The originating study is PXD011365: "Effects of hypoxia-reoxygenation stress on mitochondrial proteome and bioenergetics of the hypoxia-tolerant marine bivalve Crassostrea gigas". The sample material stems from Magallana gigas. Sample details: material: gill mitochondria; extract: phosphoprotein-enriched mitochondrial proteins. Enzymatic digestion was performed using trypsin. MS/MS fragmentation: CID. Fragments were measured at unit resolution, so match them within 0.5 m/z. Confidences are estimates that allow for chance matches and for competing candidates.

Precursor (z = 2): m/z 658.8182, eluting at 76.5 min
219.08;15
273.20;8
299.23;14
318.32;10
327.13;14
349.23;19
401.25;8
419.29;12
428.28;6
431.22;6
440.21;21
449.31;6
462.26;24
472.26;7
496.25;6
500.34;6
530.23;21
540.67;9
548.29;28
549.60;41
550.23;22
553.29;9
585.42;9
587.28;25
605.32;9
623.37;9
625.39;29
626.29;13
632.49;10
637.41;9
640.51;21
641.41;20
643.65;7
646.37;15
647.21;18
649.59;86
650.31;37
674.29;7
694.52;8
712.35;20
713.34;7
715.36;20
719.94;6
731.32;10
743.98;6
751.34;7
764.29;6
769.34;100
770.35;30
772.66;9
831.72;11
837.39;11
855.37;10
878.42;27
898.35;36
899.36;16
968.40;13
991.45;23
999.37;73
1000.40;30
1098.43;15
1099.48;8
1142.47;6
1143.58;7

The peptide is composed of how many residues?
Number of residues: 11.

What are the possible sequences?
FAVTEGSYLC(+71.04)R
Match confidence: probable

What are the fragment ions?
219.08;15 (b2)
273.20;8 (?)
299.23;14 (?)
318.32;10 (b3)
327.13;14 (?)
349.23;19 (y2)
401.25;8 (b4-H2O)
419.29;12 (b4)
428.28;6 (?)
431.22;6 (?)
440.21;21 (?)
449.31;6 (?)
462.26;24 (y3)
472.26;7 (?)
496.25;6 (?)
500.34;6 (y8^2+)
530.23;21 (b5-H2O)
540.67;9 (?)
548.29;28 (b5)
549.60;41 (y9^2+)
550.23;22 (?)
553.29;9 (?)
585.42;9 (y10^2+)
587.28;25 (b6-H2O)
605.32;9 (b6)
623.37;9 (?)
625.39;29 (y4)
626.29;13 (y4 isotope)
632.49;10 (?)
637.41;9 (?)
640.51;21 (?)
641.41;20 (?)
643.65;7 (?)
646.37;15 (?)
647.21;18 (?)
649.59;86 (precursor-H2O^2+)
650.31;37 (?)
674.29;7 (b7-H2O)
694.52;8 (?)
712.35;20 (y5)
713.34;7 (y5 isotope)
715.36;20 (?)
719.94;6 (?)
731.32;10 (?)
743.98;6 (?)
751.34;7 (y6-H2O)
764.29;6 (?)
769.34;100 (y6)
770.35;30 (y6 isotope)
772.66;9 (?)
831.72;11 (?)
837.39;11 (b8-H2O)
855.37;10 (b8)
878.42;27 (?)
898.35;36 (y7)
899.36;16 (y7 isotope)
968.40;13 (b9)
991.45;23 (?)
999.37;73 (y8)
1000.40;30 (y8 isotope)
1098.43;15 (y9)
1099.48;8 (y9 isotope)
1142.47;6 (b10)
1143.58;7 (?)

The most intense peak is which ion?
Ion: y6. m/z: 769.34. Corresponds to the last 6 residues (GSYLCR), charge 1+.

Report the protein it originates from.
Choline transporter-like protein 1 (A0A8W8L2E3), residues 155 to 165 (other genes whose proteins hold it: 3).

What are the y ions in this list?
y2, y3, y4, y5, y6, y7, y8, y9 and y10.

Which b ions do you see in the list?
b2, b3, b4, b5, b6, b8, b9 and b10.